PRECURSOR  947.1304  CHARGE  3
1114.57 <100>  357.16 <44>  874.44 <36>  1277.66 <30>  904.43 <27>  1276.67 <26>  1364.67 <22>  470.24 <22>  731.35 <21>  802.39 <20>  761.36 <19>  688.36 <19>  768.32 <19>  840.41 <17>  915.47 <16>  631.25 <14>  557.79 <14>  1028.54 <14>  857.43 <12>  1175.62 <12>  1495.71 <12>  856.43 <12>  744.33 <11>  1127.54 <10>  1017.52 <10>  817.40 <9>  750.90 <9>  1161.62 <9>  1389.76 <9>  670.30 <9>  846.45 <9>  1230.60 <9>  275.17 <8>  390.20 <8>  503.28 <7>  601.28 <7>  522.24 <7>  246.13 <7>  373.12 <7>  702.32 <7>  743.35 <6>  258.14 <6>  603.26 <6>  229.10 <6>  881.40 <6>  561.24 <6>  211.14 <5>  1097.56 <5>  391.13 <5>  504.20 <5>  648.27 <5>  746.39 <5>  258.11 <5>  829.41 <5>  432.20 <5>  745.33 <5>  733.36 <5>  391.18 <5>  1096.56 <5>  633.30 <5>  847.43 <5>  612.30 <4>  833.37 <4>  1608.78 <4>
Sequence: QEFGWLIPMQLMSYPLSEGQLDQK as its M+1 isotope
Certainty: 0.90
Theoretical neutral mass: 2837.3768 Da; Cleavages seen: 15 of 23; From protein: Liver carboxylesterase 1 (CES1, P23141); Location: 353-376; Species: Homo sapiens
Ion assignments:
| m/z | ion |
|---|---|
| 1114.57 | y10 |
| 357.16 | int PMQ |
| 874.44 | b7 |
| 904.43 | y8 |
| 1364.67 | y12 |
| 470.24 | int IPMQ |
| 761.36 | b6 |
| 688.36 | y6 |
| 631.25 | b5-NH3 |
| 557.79 | y10²⁺ |
| 1495.71 | y13 |
| 856.43 | b7-H2O |
| 744.33 | b6-NH3 |
| 1017.52 | y9 |
| 817.40 | y7 |
| 846.45 | a7 |
| 1230.60 | b10 |
| 275.17 | y2 |
| 390.20 | y3 |
| 503.28 | y4 |
| 601.28 | int PMQLM |
| 743.35 | b6-H2O |
| 258.14 | y2-NH3 |
| 229.10 | int PM |
| 211.14 | int IP |
| 648.27 | b5 |
| 258.11 | b2 |
| 733.36 | a6 |
| 391.18 | int FGW |
| 1096.56 | y10-H2O |
| 612.30 | int PLSEGQ |
| 1608.78 | y14 |

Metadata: Sample: Homo sapiens. Frozen tissue, N-glycan release, ethanol protein precipitation; urea denaturation, DTT/IAA, Lys-C/trypsin digestion, C18 desalting; nanoAcquity UHPLC with Q Exactive Plus, data-dependent acquisition (top 15), label-free, technical triplicates. Sample details: material: lung tissue; clinical group: lung adenocarcinoma tumor; method: nanoLC-MS/MS, Q Exactive Plus, data-dependent, label-free. Digest: trypsin. Acquired with HCD fragmentation.